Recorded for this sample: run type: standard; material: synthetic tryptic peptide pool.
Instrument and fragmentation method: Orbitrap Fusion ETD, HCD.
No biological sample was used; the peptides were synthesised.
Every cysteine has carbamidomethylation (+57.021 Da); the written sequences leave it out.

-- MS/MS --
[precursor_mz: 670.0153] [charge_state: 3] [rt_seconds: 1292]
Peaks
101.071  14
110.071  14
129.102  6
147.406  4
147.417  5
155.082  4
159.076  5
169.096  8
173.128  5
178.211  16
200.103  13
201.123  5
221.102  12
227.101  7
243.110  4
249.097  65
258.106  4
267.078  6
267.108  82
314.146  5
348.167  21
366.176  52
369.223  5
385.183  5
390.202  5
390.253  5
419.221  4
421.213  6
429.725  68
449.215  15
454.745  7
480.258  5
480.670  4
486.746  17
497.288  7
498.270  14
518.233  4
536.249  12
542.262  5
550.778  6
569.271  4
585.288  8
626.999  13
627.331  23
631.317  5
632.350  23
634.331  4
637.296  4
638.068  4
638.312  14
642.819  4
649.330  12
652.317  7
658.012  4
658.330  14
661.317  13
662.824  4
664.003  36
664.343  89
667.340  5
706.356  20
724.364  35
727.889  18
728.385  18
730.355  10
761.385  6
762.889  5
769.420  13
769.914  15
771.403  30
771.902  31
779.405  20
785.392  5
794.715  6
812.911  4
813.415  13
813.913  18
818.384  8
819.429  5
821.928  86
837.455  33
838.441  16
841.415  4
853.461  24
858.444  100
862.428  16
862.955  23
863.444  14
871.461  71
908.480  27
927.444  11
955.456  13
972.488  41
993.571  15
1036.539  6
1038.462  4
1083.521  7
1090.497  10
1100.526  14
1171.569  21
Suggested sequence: EHVTSLGLAQNPENQSRK - 90%
Modified residues: none
Calculated monoisotopic mass: 2007.0134 Da
Bond coverage: 14 of 17
Termini: one end was not made by the enzyme
Residues whose order the peaks leave open: N14-Q15, S16-K18
Identified fragments: 390.253: y3, 632.350: y5, 761.385: y6, 858.444: y7, 429.725: y7++, 972.488: y8, 486.746: y8++, 1100.526: y9, 550.778: y9++, 1171.569: y10, 727.889: y13++, 771.403: y14++, 821.928: y15++, 871.461: y16++, 626.999: y17+++, 267.108: b2, 366.176: b3, 667.340: b6, 724.364: b7, 837.455: b8, 419.221: b8++, 908.480: b9, 454.745: b9++, 1036.539: b10, 129.102: y1-H2O, 841.415: y7-NH3, 421.213: y7-NH3++, 955.456: y8-NH3, 1083.521: y9-NH3, 542.262: y9-NH3++, 634.331: y11-NH3++, 662.824: y12-NH3++, 762.889: y14-NH3++, 812.911: y15-H2O++, 813.415: y15-NH3++, 862.955: y16-NH3++, 249.097: b2-H2O, 348.167: b3-H2O, 449.215: b4-H2O, 536.249: b5-H2O, 649.330: b6-H2O, 706.356: b7-H2O, 819.429: b8-H2O, 664.003: precursor-H2O+++, 664.343: precursor-NH3+++, 173.128: int(VT-CO), 200.103: int(AQ), 201.123: int(VT), 227.101: int(PE), 243.110: int(QN), 314.146: int(AQN), 101.071: imm(Q), 110.071: imm(H), 627.331: y17+++ 13C, 728.385: y13++ 13C, 771.902: y14++ 13C, 813.913: y15-NH3++ 13C, 863.444: y16-NH3++ 13C